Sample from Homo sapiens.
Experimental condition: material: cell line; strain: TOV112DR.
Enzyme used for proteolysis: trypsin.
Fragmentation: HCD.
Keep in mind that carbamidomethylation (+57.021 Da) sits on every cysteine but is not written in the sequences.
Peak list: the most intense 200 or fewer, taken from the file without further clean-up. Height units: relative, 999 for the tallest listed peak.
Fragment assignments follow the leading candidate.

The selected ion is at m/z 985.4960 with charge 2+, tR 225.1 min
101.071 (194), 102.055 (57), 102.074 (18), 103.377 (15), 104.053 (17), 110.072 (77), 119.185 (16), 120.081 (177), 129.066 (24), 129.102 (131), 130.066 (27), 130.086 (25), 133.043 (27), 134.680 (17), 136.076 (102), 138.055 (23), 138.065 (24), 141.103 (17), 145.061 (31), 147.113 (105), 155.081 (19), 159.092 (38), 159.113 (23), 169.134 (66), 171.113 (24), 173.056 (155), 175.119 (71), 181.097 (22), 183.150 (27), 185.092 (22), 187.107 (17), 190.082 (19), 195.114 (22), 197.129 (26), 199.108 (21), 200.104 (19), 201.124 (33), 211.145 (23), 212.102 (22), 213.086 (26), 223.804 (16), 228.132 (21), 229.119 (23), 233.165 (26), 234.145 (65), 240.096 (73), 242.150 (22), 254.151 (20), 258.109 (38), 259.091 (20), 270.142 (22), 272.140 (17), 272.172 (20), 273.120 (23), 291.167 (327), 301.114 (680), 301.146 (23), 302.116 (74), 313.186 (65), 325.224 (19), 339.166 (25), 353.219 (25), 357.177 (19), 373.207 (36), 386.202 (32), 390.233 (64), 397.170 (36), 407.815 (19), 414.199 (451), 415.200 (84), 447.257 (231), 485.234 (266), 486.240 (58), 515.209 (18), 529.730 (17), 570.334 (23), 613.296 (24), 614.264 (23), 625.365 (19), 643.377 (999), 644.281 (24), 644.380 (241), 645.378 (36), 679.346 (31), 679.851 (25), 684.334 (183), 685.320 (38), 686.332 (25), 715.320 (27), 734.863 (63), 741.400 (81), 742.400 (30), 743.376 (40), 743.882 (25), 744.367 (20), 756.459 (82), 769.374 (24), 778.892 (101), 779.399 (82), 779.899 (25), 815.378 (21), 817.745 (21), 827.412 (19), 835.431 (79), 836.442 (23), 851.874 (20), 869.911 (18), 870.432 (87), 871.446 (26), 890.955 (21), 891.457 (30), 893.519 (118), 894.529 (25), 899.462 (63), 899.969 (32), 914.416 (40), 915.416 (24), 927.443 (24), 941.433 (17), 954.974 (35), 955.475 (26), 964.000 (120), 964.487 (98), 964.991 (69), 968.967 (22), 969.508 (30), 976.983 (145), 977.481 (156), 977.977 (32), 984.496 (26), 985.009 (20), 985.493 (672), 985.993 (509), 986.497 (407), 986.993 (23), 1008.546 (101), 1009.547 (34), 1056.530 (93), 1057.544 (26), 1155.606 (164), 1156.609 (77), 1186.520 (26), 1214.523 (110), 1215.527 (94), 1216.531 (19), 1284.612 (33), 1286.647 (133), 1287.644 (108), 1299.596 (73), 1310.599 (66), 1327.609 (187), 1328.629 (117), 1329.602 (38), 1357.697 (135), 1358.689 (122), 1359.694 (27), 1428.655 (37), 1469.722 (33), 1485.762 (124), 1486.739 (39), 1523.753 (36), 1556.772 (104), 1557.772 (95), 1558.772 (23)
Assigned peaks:
  101.071 Imm-Q
  102.055 Imm-E
  102.074 Imm-Q iso1
  104.053 Imm-M
  110.072 Imm-H
  120.081 Imm-F
  129.102 y1-H2O
  130.086 y1-NH3
  145.061 a1
  147.113 y1
  169.134 PV-CO internal
  173.056 b1
  183.150 IP-CO internal
  197.129 PV internal
  200.104 AQ internal
  211.145 IP internal
  234.145 y2
  242.150 QL internal
  254.151 PVG internal
  273.120 a2
  291.167 y3
  301.114 b2
  302.116 b2 iso1
  313.186 QLA internal
  353.219 PVGV internal
  373.207 y4-NH3
  386.202 a3
  390.233 y4
  397.170 b3-NH3
  414.199 b3
  415.200 b3 iso1
  447.257 y5
  485.234 b4
  486.240 b4 iso1
  613.296 b5
  625.365 y7-H2O
  643.377 y7
  644.380 y7 iso1
  645.378 y7 iso2
  679.346 y13++
  679.851 y13++ iso1
  684.334 b6
  734.863 y14-NH3++
  743.376 y14++
  743.882 y14++ iso1
  756.459 y8
  778.892 y15++
  779.399 y15++ iso1
  779.899 y15++ iso2
  815.378 b7
  835.431 y16++
  890.955 y17-NH3++
  891.457 y17-NH3++ iso1
  893.519 y9
  894.529 y9 iso1
  899.462 y17++
  899.969 y17++ iso1
  976.983 precursor-NH3++
  977.481 precursor-NH3++ iso1
  977.977 precursor-NH3++ iso2
  985.493 precursor++
  985.993 precursor++ iso1
  986.497 precursor++ iso2
  986.993 precursor++ iso3
  1008.546 y10
  1009.547 y10 iso1
  1155.606 y11
  1156.609 y11 iso1
  1214.523 b10
  1215.527 b10 iso1
  1216.531 b10 iso2
  1286.647 y12
  1287.644 y12 iso1
  1310.599 b11-NH3
  1327.609 b11
  1357.697 y13
  1358.689 y13 iso1
  1359.694 y13 iso2
  1485.762 y14
  1523.753 b13
  1556.772 y15
  1557.772 y15 iso1
  1558.772 y15 iso2
Rank 1: [+43.0058]-EQLAQAMFDHIPVGVGSK (99%)
Molecular formula: C86H136N24O27S | Matched intensity: 78% | Taxon: Homo sapiens | Observed mass: 1968.977 Da | Order taken from the database: P12-V13